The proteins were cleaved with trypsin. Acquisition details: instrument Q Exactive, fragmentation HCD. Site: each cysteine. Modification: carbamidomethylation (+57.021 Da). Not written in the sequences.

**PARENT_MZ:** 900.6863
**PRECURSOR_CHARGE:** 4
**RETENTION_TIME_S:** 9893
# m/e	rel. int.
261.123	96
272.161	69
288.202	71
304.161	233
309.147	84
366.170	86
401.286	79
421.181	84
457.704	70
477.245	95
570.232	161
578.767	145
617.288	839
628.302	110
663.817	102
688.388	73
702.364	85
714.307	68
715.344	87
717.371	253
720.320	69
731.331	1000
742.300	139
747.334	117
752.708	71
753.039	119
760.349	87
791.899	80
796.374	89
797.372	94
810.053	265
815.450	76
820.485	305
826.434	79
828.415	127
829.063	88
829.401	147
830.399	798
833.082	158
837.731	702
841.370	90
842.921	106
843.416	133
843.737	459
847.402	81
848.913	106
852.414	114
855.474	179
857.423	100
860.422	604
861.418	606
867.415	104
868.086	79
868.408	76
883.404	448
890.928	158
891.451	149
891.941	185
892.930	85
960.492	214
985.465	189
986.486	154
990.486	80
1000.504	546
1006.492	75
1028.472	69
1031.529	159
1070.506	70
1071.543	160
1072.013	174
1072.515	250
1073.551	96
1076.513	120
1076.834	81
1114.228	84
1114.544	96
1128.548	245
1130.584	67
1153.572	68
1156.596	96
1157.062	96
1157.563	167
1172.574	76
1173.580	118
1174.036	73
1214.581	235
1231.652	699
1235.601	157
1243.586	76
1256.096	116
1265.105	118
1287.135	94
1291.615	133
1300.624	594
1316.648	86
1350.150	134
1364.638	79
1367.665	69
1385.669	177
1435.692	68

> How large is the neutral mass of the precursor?
From (m/z − 1.00728) × 4 we get 3598.716 Da.

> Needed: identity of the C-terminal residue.
Arginine, R.

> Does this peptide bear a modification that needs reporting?
No modifications to list.

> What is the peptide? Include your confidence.
YPLSSGDGHLEVATTRPETMLGDTAVAVNPTDER
Reliability: near certain, 99%

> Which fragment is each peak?
261.12  b2
272.16  internal-VAT
304.16  y2
309.15  y5^2
366.17  y6^2
457.70  b9^2
578.77  b11^2
617.29  y5
628.30  b12^2
663.82  b13^2
714.31  y6-NH3
720.32  b7
731.33  y6
752.71  b21^3
753.04  b21^3 13C
810.05  b23^3
830.40  y7
842.92  b16^2
843.42  b16^2 13C
843.74  b24^3
867.42  b25^3
891.45  b17^2
1000.50  y9
1006.49  b19^2
1071.54  y10
1072.01  b20^2
1072.52  b20^2 13C
1128.55  b21^2
1157.06  b22^2
1157.56  b22^2 13C
1214.58  b23^2
1256.10  b24-H2O^2
1265.11  b24^2
1287.14  y24^2
1291.62  b25-H2O^2
1300.62  b25^2
1350.15  b26^2
1385.67  b27^2

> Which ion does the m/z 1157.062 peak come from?
The peak at m/z 1157.062 is the ion b22^2, which here means the first 22 residues (YPLSSGDGHLEVATTRPETMLG), charge 2+.